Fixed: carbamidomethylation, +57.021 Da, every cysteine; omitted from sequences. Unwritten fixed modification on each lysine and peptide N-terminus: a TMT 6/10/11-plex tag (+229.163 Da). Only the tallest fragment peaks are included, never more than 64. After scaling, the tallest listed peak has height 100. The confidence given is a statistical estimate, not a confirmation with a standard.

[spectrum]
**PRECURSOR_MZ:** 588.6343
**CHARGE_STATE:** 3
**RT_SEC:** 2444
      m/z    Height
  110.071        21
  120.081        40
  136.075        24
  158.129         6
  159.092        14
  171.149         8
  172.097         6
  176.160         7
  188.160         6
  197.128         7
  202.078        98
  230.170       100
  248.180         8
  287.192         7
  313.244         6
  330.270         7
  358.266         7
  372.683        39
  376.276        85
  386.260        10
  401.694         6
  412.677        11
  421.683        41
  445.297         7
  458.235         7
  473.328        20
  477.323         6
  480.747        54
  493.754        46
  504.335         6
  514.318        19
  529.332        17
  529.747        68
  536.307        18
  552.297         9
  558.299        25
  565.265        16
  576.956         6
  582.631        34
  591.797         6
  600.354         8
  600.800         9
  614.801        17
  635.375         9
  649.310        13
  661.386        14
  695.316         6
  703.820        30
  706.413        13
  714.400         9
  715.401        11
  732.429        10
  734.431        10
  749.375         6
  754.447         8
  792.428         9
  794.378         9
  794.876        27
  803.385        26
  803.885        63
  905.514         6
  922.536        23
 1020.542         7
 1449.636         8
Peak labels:
376.276 y1
536.307 y2
635.375 y3
706.413 y4
287.192 b1
386.260 b2
514.318 b3
661.386 b4
792.428 b5
905.514 b6
421.683 y5-NH3²⁺
358.266 a2
582.631 prec-H2O³⁺
120.081 imm. F
230.170 intact tag
First choice: GVQFMLDAVCK with a calcium ion in place of two protons (+37.947 Da); the site is not settled
Match confidence: 0.90
Lower-ranked matches: none close
Observed mass: 1762.881 Da

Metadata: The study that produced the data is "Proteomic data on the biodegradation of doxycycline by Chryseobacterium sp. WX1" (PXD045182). Species: Chryseobacterium sp. P567. Sample conditions: strain: WX1; material: cells; time: 24 h; medium: doxycycline degradation medium. The protease used was trypsin. Tandem mass spectra were obtained on Orbitrap Exploris 480 by means of HCD fragmentation.